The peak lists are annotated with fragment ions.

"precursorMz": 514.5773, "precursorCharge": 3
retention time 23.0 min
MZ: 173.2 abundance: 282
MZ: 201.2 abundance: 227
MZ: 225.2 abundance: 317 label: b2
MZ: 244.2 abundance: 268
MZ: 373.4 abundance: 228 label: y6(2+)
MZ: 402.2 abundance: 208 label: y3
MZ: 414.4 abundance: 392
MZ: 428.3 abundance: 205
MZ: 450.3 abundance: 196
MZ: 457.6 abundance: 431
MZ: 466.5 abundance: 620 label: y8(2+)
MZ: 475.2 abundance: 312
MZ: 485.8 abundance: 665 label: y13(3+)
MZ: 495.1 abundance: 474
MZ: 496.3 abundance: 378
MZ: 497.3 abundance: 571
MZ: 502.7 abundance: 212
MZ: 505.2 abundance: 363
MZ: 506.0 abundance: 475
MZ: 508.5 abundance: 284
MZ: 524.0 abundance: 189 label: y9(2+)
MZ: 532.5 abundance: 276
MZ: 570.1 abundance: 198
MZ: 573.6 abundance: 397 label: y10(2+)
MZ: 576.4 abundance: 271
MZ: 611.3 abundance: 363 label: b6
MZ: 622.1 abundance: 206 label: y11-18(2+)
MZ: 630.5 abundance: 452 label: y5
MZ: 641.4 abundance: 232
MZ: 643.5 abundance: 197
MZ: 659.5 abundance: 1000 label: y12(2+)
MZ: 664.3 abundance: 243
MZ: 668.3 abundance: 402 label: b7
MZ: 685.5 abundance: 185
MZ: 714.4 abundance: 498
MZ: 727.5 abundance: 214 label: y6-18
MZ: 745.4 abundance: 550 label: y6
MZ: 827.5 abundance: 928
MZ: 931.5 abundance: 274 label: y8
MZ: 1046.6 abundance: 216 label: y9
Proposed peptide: SHGDVDGEDDLRVK - firm, 99%
Modified residues: none
Molecular formula: C62H100N20O26
Cleavages seen: 9 of 13
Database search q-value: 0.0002
Neutral mass: 1540.710 Da
Order not fixed by the main ion series: G3-D4, D10-L11, R12-K14

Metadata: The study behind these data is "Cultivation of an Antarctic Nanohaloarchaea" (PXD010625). Sample conditions: run type: fraction series; organism: Candidatus Nanohaloarchaeum antarcticus with Halorubrum lacusprofundi (enrichment co-culture); material: cells (whole cell protein extract); extract: SDS-PAGE gel slice, in-gel trypsin digest; fraction: gel slice 95-175 kDa. Enzyme: trypsin. The instrument in this experiment was Orbitrap Fusion Lumos. The fragment scans are low resolution (about ±0.5 m/z).